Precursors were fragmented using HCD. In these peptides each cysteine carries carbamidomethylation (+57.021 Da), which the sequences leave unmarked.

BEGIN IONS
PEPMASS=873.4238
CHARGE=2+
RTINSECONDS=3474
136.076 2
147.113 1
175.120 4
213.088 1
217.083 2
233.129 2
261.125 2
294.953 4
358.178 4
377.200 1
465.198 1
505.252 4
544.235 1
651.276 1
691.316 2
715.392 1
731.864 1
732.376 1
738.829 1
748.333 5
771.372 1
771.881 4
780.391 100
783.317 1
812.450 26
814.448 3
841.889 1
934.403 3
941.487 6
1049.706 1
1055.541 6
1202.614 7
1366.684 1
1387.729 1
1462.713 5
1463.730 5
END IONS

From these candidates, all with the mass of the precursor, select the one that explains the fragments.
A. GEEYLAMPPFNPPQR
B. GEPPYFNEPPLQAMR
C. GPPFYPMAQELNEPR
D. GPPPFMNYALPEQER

Best fit: B
The number of matched b and y ions is 2 for A, 14 for B, 1 for C and 1 for D.

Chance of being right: 0.99
Ion assignments: y13(2+) = 780.391, y7 = 812.450, y10 = 1202.614, y8 = 941.487, y9 = 1055.541, y12 = 1462.713, internal PPYFNE = 748.333, y13-NH3(2+) = 771.881, internal PPY = 358.178, y4 = 505.252, y1 = 175.120, b8 = 934.403, imm Y = 136.076, internal PY = 261.125, b6 = 691.316, internal PY-CO = 233.129, b5 = 544.235, y12(2+) = 731.864, y13-H2O(2+) = 771.372, y6 = 715.392, y3 = 377.200